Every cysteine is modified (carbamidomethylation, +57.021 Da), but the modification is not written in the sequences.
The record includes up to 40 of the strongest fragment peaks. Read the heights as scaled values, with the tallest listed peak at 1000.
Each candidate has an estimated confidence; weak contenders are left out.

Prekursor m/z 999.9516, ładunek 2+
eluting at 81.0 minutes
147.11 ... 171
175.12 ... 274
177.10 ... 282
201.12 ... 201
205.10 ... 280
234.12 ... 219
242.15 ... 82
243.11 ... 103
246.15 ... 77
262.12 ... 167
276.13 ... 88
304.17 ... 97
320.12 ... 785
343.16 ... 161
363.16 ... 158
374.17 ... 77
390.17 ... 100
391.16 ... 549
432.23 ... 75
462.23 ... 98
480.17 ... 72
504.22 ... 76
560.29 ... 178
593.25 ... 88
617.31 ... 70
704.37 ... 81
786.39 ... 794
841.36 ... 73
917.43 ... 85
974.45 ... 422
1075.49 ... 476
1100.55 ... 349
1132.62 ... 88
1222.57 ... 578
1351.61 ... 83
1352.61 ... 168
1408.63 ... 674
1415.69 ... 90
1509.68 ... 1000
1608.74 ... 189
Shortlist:
1. GFDAVTGEFTGMPEQWAR	0.99
Modified residues: none | Molecular formula: C89H127N23O28S | Error: -2.8 ppm | Measured neutral mass: 1997.889 Da
Fragment assignments:
147.11 ... 171 <?>
175.12 ... 274 <y1>
177.10 ... 282 <a2>
201.12 ... 201 <internal-VT>
205.10 ... 280 <b2>
234.12 ... 219 <?>
242.15 ... 82 <?>
243.11 ... 103 <?>
246.15 ... 77 <y2>
262.12 ... 167 <?>
276.13 ... 88 <?>
304.17 ... 97 <?>
320.12 ... 785 <b3>
343.16 ... 161 <?>
363.16 ... 158 <a4>
374.17 ... 77 <?>
390.17 ... 100 <?>
391.16 ... 549 <b4>
432.23 ... 75 <y3>
462.23 ... 98 <?>
480.17 ... 72 <?>
504.22 ... 76 <?>
560.29 ... 178 <y4>
593.25 ... 88 <?>
617.31 ... 70 <?>
704.37 ... 81 <?>
786.39 ... 794 <y6>
841.36 ... 73 <?>
917.43 ... 85 <y7>
974.45 ... 422 <y8>
1075.49 ... 476 <y9>
1100.55 ... 349 <?>
1132.62 ... 88 <?>
1222.57 ... 578 <y10>
1351.61 ... 83 <y11>
1352.61 ... 168 <?>
1408.63 ... 674 <y12>
1415.69 ... 90 <?>
1509.68 ... 1000 <y13>
1608.74 ... 189 <y14>

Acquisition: Sample origin: Homo sapiens. Sample details: clinical group: rheumatoid arthritis; material: CD14+ monocytes; treatment: tocilizumab; time: 4 months; method: LC-MS/MS Q Exactive. Fragmentation mode: HCD.